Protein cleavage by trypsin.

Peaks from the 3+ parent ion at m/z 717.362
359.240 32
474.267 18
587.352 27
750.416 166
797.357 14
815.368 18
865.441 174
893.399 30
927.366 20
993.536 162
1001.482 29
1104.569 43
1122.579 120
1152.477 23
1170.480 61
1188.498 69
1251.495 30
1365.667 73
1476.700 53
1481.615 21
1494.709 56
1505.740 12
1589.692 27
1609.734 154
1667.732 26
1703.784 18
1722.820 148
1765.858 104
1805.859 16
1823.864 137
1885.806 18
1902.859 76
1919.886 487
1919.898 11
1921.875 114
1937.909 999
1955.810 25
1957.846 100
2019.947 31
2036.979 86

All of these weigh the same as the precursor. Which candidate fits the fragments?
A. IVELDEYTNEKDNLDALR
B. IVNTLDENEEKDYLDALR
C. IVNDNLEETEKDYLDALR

The answer is IVNTLDENEEKDYLDALR, option B.

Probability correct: 99%
Assignments:
359.240  y3
474.267  y4
587.352  y5
750.416  y6
865.441  y7
993.536  y8
1122.579  y9
1365.667  y11
1494.709  y12
1609.734  y13
1722.820  y14
1823.864  y15
1937.909  y16
2036.979  y17
1104.569  y9-H2O
1476.700  y12-H2O
1805.859  y15-H2O
1919.898  y16-H2O
2019.947  y17-NH3